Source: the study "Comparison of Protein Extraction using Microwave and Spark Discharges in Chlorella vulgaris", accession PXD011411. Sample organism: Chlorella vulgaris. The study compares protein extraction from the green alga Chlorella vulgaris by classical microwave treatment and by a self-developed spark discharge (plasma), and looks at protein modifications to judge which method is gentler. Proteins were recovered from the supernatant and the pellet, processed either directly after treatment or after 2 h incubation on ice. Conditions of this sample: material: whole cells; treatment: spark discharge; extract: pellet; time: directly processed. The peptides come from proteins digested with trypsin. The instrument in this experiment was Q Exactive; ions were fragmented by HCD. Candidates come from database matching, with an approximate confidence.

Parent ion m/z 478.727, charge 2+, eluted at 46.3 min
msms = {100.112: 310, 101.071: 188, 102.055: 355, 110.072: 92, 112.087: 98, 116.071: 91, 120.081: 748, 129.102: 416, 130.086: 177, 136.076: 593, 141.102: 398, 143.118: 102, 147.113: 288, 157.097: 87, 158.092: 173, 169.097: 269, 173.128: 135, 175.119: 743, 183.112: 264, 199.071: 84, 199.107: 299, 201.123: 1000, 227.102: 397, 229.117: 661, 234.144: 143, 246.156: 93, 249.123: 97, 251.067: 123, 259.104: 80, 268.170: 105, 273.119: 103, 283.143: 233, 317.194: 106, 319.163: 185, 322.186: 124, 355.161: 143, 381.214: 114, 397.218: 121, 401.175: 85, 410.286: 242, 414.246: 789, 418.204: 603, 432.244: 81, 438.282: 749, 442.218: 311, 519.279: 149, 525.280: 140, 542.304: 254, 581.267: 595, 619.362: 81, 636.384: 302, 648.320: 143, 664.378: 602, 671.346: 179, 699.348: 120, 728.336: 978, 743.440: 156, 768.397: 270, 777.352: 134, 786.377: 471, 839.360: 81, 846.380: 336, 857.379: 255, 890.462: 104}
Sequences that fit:
#1 VEFYGADR, 0.99
Modified residues: none | Share of listed intensity explained: 39% | Protein match: Chlorophyll a-b binding protein, chloroplastic (D9Q98_002614, A0A9D4YZI8) | Position in protein: 30-37 | Protein's organism: Chlorella vulgaris | Precursor neutral mass: 955.439 Da
Ion assignments:
y1: 175.119
y4: 418.204
y5: 581.267
y6: 728.336
y7: 857.379
b2: 229.117
y1-NH3: 158.092
y2-NH3: 273.119
y4-NH3: 401.175
y7-H2O: 839.360
a2: 201.123
E immonium: 102.055
R-NH3 immonium: 112.087
F immonium: 120.081
Y immonium: 136.076